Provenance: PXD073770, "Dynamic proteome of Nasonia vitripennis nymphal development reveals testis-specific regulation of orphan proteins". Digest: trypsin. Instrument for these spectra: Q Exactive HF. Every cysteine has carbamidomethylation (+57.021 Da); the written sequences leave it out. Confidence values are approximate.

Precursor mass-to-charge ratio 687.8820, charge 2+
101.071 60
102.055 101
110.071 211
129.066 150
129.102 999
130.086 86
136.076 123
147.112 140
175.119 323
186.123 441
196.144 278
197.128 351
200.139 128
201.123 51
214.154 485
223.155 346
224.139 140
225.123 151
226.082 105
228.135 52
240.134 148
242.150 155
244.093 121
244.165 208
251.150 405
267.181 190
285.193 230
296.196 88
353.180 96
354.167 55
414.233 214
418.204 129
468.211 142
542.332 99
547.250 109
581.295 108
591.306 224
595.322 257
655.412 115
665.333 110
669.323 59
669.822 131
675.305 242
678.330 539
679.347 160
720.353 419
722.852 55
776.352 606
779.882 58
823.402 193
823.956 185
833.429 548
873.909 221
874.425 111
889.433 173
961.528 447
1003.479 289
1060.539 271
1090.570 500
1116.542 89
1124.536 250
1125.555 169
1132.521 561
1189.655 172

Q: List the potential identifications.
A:
1) GKVEKLESELSR - 0.99

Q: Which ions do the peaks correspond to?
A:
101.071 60 unassigned
102.055 101 imm(E)
110.071 211 unassigned
129.066 150 unassigned
129.102 999 unassigned
130.086 86 unassigned
136.076 123 unassigned
147.112 140 unassigned
175.119 323 y1
186.123 441 b2
196.144 278 unassigned
197.128 351 unassigned
200.139 128 unassigned
201.123 51 unassigned
214.154 485 unassigned
223.155 346 unassigned
224.139 140 unassigned
225.123 151 unassigned
226.082 105 unassigned
228.135 52 unassigned
240.134 148 unassigned
242.150 155 unassigned
244.093 121 unassigned
244.165 208 unassigned
251.150 405 unassigned
267.181 190 b3-H2O
285.193 230 b3
296.196 88 unassigned
353.180 96 unassigned
354.167 55 unassigned
414.233 214 b4
418.204 129 unassigned
468.211 142 unassigned
542.332 99 b5
547.250 109 unassigned
581.295 108 unassigned
591.306 224 y5
595.322 257 y10++
655.412 115 b6
665.333 110 unassigned
669.323 59 unassigned
669.822 131 unassigned
675.305 242 unassigned
678.330 539 unassigned
679.347 160 unassigned
720.353 419 y6
722.852 55 unassigned
776.352 606 unassigned
779.882 58 unassigned
823.402 193 unassigned
823.956 185 unassigned
833.429 548 y7
873.909 221 unassigned
874.425 111 unassigned
889.433 173 unassigned
961.528 447 y8
1003.479 289 unassigned
1060.539 271 unassigned
1090.570 500 y9
1116.542 89 unassigned
1124.536 250 unassigned
1125.555 169 unassigned
1132.521 561 unassigned
1189.655 172 y10

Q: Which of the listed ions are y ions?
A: y1, y5, y6, y7, y8, y9 and y10.